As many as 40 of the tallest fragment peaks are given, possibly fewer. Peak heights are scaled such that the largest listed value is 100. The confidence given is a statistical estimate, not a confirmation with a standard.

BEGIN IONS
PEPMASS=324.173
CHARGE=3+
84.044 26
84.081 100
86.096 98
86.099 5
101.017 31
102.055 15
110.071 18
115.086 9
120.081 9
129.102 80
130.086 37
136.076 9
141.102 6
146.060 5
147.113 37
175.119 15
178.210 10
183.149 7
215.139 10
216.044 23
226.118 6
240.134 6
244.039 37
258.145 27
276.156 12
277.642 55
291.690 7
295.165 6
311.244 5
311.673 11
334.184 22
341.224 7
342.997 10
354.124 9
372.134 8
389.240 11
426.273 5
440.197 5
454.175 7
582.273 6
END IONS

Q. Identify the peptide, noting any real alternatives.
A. Y(ph)LKPIEK
Match confidence: 0.99

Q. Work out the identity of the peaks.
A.
immonium E-18: 84.044
immonium K-17: 84.081
immonium L/I: 86.096
immonium E: 102.055
y1-18: 129.102
y1-17: 130.086
immonium Y: 136.076
y1: 147.113
a1: 216.044
y2-18: 258.145
y2: 276.156
y3: 389.240
b4: 582.273

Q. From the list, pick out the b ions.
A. b4.

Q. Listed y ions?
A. y1, y2 and y3.